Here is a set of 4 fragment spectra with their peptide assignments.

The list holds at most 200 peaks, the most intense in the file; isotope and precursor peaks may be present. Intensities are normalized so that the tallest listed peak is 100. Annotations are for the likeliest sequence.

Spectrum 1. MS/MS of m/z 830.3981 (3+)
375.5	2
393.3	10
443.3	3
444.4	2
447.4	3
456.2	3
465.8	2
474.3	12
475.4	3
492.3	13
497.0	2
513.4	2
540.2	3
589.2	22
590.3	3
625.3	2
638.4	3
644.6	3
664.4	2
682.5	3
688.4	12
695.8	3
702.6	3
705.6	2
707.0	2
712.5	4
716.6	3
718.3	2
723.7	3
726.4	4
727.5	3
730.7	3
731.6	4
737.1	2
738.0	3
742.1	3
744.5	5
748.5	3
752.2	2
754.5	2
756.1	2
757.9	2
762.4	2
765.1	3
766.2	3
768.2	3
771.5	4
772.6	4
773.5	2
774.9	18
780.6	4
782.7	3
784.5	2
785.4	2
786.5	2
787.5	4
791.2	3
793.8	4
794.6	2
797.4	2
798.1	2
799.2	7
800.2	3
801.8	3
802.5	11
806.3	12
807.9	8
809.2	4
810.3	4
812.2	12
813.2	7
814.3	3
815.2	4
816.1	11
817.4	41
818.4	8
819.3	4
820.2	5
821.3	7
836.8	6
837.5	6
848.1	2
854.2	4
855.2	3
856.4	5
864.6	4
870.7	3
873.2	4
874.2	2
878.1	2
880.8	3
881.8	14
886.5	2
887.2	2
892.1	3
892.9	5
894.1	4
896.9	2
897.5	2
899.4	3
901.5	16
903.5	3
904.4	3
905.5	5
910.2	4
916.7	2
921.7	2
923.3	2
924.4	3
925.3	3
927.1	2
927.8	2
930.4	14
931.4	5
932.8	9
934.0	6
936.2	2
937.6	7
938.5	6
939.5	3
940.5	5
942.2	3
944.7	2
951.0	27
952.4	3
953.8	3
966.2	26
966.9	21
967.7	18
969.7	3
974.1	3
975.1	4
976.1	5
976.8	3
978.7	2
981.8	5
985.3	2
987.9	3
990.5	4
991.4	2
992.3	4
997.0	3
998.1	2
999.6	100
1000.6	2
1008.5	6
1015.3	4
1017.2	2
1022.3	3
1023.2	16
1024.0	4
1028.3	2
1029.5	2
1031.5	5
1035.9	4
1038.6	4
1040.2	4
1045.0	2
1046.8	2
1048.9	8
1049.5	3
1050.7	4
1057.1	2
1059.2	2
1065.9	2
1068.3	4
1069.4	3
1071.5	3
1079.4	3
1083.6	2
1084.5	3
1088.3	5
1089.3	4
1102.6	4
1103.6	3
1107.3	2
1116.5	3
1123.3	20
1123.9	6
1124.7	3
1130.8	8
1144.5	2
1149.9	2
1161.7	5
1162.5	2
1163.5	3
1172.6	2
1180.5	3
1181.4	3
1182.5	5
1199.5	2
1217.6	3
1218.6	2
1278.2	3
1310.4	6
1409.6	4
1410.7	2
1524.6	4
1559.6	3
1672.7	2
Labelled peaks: 393.3 -> b3, 474.3 -> y4, 475.4 -> y4+i, 492.3 -> b4, 589.2 -> b5 or y5, 688.4 -> y6, 718.3 -> b6, 817.4 -> y7 or b7, 901.5 -> b16(2+), 930.4 -> y8, 931.4 -> y8+i, 951.0 -> y17(2+) or b17(2+), 999.6 -> y18(2+), 1029.5 -> y9, 1048.9 -> y19(2+), 1130.8 -> y20(2+), 1144.5 -> y10, 1217.6 -> b11, 1218.6 -> b11+i
Ranked matches:
1) DNYVPEVSALEQDVIEVDPETK (confidence 0.99)
Modified residues: none; Intensity explained: 29%; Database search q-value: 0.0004; Neutral mass: 2488.172 Da; Residues the ladder does not order: D1-N2, P5-E6, V7-E11, I15-E16, V17-D18, P19-K22

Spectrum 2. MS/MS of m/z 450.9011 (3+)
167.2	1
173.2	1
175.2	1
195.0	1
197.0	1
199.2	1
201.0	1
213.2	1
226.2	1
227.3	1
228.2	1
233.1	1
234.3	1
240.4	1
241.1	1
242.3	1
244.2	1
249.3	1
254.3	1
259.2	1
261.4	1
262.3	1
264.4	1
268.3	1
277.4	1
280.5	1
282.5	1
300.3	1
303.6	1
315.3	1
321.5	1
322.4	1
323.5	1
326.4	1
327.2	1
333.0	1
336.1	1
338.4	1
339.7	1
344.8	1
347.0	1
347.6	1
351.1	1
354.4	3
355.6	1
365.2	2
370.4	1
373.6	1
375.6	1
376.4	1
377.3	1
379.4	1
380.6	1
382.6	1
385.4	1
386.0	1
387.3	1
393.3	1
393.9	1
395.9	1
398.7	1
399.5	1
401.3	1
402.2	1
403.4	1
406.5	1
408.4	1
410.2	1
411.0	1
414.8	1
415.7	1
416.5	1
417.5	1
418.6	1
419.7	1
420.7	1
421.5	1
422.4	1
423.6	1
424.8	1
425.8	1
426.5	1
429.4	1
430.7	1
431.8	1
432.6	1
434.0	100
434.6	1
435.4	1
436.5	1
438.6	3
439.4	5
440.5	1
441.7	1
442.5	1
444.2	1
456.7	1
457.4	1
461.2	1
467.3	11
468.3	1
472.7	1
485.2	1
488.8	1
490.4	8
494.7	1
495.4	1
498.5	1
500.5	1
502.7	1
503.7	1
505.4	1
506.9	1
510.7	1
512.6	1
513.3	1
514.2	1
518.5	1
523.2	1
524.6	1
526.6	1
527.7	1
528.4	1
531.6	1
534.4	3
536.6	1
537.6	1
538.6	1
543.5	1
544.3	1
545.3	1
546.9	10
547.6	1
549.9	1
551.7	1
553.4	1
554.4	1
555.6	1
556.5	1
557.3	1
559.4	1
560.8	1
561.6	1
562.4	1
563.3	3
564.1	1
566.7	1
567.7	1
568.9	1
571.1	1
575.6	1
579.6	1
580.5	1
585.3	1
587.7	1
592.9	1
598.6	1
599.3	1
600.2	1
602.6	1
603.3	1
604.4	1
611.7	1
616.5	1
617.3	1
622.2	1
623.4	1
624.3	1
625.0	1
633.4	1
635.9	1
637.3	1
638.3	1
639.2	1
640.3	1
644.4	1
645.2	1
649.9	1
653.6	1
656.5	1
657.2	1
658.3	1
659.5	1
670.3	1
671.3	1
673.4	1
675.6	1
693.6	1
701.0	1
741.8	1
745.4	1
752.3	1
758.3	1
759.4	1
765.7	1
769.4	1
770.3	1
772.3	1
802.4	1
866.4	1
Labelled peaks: 434.0 -> y8(2+), 467.3 -> b4-18, 468.3 -> b4-18+i, 490.4 -> y9(2+), 546.9 -> y10(2+)
Ranked matches:
1) EEIIPVAAEHDK (confidence 0.90)
Modified residues: none; Intensity explained: 72%; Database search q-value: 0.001; Neutral mass: 1349.681 Da; Residues the ladder does not order: P5-K12

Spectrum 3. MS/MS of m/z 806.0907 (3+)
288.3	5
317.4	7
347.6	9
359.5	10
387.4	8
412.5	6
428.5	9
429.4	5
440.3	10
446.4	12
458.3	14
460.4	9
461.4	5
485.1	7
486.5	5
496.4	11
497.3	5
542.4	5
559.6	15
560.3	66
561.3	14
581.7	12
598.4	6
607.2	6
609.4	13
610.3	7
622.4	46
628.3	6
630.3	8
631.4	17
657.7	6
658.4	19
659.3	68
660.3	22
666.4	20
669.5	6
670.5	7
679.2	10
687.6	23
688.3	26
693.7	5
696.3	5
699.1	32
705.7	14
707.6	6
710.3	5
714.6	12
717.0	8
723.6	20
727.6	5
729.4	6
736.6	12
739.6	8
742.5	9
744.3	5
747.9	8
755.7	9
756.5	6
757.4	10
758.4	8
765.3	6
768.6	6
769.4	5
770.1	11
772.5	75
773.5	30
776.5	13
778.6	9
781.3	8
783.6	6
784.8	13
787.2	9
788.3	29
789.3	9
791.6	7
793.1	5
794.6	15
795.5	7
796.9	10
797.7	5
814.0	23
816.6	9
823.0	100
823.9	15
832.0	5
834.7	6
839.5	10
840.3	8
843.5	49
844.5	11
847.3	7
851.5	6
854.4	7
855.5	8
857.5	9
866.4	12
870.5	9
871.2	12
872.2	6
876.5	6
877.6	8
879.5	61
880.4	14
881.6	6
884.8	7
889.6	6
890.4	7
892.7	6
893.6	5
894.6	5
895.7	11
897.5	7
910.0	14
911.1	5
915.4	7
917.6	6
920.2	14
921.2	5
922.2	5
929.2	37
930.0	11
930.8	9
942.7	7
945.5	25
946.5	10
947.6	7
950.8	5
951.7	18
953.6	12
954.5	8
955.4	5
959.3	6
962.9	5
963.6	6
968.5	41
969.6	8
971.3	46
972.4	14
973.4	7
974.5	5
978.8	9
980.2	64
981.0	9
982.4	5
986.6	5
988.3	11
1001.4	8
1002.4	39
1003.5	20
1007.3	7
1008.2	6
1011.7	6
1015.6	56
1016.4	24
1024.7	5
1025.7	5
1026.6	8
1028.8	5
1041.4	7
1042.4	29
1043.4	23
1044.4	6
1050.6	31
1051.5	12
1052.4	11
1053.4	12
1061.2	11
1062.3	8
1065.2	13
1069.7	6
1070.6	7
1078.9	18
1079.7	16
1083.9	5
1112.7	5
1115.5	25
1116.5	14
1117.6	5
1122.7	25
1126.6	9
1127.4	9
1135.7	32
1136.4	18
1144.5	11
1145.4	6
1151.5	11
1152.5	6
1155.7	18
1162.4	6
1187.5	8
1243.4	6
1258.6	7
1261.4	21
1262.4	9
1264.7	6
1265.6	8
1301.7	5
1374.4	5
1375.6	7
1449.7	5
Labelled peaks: 446.4 -> y4, 458.3 -> b5, 560.3 -> y5, 561.3 -> y5+i, 581.7 -> b13(2+), 622.4 -> b14-18(2+), 630.3 -> b7, 631.4 -> b14(2+), 659.3 -> y6, 660.3 -> y6+i, 723.6 -> b16(2+), 772.5 -> y7, 773.5 -> y7+i, 788.3 -> b9, 789.3 -> b9+i, 823.0 -> b18(2+), 843.5 -> y8, 844.5 -> y8+i, 879.5 -> b19(2+), 929.2 -> b20(2+), 951.7 -> y19(2+), 953.6 -> y9-18, 971.3 -> y9, 980.2 -> y20(2+), 1015.6 -> y21(2+), 1042.4 -> y10, 1043.4 -> y10+i, 1050.6 -> b22(2+), 1065.2 -> y22(2+), 1122.7 -> y23(2+), 1135.7 -> b24(2+), 1155.7 -> y11, 1162.4 -> b13
Ranked matches:
1) TADVAGDGTTTATVLAQAIVNEGIK (confidence 0.99)
Modified residues: none; Intensity explained: 41%; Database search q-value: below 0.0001; Neutral mass: 2415.250 Da; Residues the ladder does not order: T1-A2, G8-T9, T10-T13, G23-I24

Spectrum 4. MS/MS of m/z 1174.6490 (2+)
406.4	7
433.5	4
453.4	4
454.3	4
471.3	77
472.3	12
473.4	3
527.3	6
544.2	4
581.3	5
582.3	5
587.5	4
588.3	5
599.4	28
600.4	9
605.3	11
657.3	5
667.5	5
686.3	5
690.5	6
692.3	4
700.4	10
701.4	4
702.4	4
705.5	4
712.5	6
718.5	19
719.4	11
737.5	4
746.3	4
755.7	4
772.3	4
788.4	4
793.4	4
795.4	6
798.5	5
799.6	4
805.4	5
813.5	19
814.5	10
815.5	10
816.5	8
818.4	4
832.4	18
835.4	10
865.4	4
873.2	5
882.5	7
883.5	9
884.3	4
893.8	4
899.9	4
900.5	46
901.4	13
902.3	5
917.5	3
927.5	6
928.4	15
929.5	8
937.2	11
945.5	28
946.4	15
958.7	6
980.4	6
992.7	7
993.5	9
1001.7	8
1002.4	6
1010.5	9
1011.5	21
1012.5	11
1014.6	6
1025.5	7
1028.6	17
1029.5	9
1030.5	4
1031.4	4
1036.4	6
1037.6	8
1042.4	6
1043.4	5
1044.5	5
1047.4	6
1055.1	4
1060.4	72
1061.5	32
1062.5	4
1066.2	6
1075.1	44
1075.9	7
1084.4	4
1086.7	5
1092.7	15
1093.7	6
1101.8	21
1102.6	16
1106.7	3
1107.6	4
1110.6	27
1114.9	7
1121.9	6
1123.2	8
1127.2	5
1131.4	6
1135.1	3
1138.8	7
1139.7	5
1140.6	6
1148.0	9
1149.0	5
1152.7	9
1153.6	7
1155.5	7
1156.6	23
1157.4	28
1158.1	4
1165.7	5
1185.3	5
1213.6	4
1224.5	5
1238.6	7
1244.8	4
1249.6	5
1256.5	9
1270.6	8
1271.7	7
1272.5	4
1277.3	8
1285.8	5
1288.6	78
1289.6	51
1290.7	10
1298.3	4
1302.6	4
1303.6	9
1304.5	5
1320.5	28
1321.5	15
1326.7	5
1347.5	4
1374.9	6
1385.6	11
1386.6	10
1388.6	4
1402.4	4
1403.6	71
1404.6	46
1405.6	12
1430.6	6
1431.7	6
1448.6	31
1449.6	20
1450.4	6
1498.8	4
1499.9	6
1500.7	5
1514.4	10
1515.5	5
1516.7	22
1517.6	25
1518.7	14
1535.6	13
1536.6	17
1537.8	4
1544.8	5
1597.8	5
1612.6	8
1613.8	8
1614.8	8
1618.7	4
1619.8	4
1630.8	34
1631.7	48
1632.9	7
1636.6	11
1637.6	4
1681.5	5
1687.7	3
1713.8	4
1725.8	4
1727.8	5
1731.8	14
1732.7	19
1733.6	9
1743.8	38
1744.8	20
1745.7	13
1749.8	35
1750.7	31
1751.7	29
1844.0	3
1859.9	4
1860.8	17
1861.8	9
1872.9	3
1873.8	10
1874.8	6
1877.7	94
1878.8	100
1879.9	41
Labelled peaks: 471.3 -> y4, 472.3 -> y4+i, 599.4 -> y5, 600.4 -> y5+i, 813.5 -> y7, 814.5 -> y7+i, 883.5 -> y8-17, 884.3 -> y8-17+i, 900.5 -> y8, 901.4 -> y8+i, 928.4 -> b8-17, 929.5 -> b8-17+i, 945.5 -> b8, 946.4 -> b8+i, 1001.7 -> y17(2+), 1011.5 -> y9-17, 1012.5 -> y9-17+i, 1042.4 -> b9-18, 1060.4 -> b9, 1061.5 -> b9+i, 1075.1 -> y18(2+), 1155.5 -> b10-18, 1270.6 -> y11-18, 1288.6 -> y11, 1289.6 -> y11+i, 1302.6 -> b11-18, 1303.6 -> b11-17, 1304.5 -> b11-17+i, 1320.5 -> b11, 1321.5 -> b11+i, 1385.6 -> y12-18, 1403.6 -> y12, 1404.6 -> y12+i, 1430.6 -> b12-18, 1431.7 -> b12-17, 1448.6 -> b12, 1449.6 -> b12+i, 1498.8 -> y13-18, 1516.7 -> y13, 1517.6 -> b13-18, 1535.6 -> b13, 1618.7 -> b14-18, 1619.8 -> b14-18+i, 1630.8 -> y14, 1636.6 -> b14, 1637.6 -> b14+i, 1725.8 -> y15-18, 1731.8 -> b15-18, 1732.7 -> b15-17, 1733.6 -> b15-17+i, 1743.8 -> y15, 1744.8 -> y15+i, 1749.8 -> b15, 1750.7 -> b15+i, 1859.9 -> b16-18, 1860.8 -> b16-17, 1861.8 -> b16-17+i, 1872.9 -> y16, 1877.7 -> b16, 1878.8 -> b16+i
Ranked matches:
1) AKFEELNLDLFQSTLKPVQK (confidence 0.99)
Modified residues: none; Intensity explained: 57%; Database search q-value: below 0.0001; Neutral mass: 2347.283 Da; Residues the ladder does not order: A1-K2, L10-F11, P17-K20

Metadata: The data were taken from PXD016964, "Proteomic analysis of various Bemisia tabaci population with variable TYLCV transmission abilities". This one is from Bemisia tabaci. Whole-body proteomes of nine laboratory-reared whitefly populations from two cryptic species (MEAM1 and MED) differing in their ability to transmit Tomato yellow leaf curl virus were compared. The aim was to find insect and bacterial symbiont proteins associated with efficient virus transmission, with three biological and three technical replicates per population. Adults ground in liquid nitrogen, TCA-acetone precipitation, urea solubilisation, DTT reduction, MMTS blocking, trypsin digestion, SPE desalting; nanoLC C18 on LTQ Orbitrap Velos, top-10 DDA, triplicate injections with blanks. Recorded for this sample: material: whole adult insects; medium: cotton seedlings. The proteins were cleaved with trypsin. Spectra were acquired on LTQ Orbitrap Velos. Low-resolution MS/MS; allow 0.5 m/z on fragment masses.